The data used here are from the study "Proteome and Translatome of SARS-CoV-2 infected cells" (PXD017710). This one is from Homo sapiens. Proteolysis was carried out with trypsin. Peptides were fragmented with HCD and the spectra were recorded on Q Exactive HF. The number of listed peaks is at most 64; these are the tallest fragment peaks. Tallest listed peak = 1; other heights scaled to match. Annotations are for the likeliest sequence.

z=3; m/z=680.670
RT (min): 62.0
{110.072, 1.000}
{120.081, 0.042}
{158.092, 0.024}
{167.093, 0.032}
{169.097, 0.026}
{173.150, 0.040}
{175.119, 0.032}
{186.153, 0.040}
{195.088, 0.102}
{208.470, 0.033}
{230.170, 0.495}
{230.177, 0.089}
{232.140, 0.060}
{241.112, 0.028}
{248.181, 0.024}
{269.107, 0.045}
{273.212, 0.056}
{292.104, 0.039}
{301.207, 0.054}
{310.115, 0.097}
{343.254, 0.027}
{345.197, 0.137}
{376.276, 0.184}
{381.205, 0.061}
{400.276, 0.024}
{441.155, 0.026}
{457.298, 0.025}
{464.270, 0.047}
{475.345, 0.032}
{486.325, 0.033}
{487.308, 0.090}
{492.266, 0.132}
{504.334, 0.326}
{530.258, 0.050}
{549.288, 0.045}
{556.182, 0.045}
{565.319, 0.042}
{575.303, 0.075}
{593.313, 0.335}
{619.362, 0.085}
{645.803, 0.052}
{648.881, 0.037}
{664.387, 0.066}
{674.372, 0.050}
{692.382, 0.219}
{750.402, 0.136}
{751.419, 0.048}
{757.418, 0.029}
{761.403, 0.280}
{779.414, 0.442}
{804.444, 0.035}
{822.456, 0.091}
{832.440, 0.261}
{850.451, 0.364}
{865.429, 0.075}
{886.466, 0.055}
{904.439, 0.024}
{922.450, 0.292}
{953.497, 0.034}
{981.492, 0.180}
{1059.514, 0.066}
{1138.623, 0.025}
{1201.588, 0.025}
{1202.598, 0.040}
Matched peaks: H immonium at 110.072 | F immonium at 120.081 | HG-CO internal at 167.093 | HG internal at 195.088 | whole tag at 230.170 | MH-CO internal at 241.112 | MH internal at 269.107 | HGD internal at 310.115 | b1 at 345.197 | y1 at 376.276 | MHGD internal at 441.155 | a2 at 464.270 | y2-H2O at 486.325 | y2-NH3 at 487.308 | b2 at 492.266 | y2 at 504.334 | y7²⁺ at 530.258 | a3 at 565.319 | b3-H2O at 575.303 | b3 at 593.313 | y3 at 619.362 | b10²⁺ at 645.803 | a4 at 664.387 | b4-H2O at 674.372 | b4 at 692.382 | y4 at 750.402 | a5 at 751.419 | b5-H2O at 761.403 | b5 at 779.414 | a6 at 822.456 | b6-H2O at 832.440 | b6 at 850.451 | y5 at 865.429 | y6-H2O at 904.439 | y6 at 922.450 | a7 at 953.497 | b7 at 981.492 | y7 at 1059.514
Match: [+229.1629]-DFTVSAMHGDMDQK[+229.1629], probability 99%
Modified residues: a TMT 6/10/11-plex tag on the N-terminus and a TMT 6/10/11-plex tag on K14
Explained intensity: 86%
Backbone bonds with an ion: 13 of 13
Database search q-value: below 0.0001
Protein's organism: Homo sapiens
Order not fixed by the main ion series: none